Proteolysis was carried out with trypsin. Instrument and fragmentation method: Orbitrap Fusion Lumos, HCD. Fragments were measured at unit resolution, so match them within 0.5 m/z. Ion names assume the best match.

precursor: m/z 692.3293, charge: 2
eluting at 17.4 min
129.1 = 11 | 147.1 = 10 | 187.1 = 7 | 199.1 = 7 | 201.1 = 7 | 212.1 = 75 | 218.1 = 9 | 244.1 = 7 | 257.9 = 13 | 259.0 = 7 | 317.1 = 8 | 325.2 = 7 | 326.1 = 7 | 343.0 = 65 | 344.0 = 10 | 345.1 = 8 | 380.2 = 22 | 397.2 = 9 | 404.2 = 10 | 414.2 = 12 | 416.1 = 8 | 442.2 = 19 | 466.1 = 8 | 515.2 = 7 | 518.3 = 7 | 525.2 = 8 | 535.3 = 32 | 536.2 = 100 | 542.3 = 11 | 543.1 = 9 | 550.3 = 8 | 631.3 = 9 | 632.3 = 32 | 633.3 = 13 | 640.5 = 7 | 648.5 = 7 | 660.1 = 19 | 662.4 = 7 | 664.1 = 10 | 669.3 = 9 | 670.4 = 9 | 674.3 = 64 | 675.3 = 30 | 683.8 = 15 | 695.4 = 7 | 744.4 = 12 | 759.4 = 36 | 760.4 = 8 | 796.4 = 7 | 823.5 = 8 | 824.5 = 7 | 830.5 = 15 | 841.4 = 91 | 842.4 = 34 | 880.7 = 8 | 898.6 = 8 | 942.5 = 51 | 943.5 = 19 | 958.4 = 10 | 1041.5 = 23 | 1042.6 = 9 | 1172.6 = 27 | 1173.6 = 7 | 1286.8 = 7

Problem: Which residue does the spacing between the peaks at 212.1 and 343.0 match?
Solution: gap=130.9; residue=methionine (M); residue mass=131.0

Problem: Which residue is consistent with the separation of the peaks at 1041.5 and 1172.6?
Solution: For a gap of 131.1, the match is methionine (M), with residue mass 131.0.

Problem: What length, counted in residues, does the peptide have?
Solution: Length: 13 residues.

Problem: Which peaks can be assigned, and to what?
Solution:
y(1) +K	147.1
y(5)	550.3
y(7) +GH	744.4
y(8) +P	841.4
y(9) +T	942.5
y(10) +V	1041.5
y(11) +M	1172.6
b(2) +PN	212.1
b(3) +M	343.0
b(4) +V	442.2
b(6) +TP	640.5
y(1)-18	129.1
b(3)-18	325.2
b(5)-18	525.2
a(4)	414.2
a(5)	515.2
y(6)-18 or a(7)	669.3
y(8) iso1	842.4
y(9) iso1	943.5
y(10) iso1	1042.6
y(11) iso1	1173.6

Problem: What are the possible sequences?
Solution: PNMVTPGHACTQK (99%)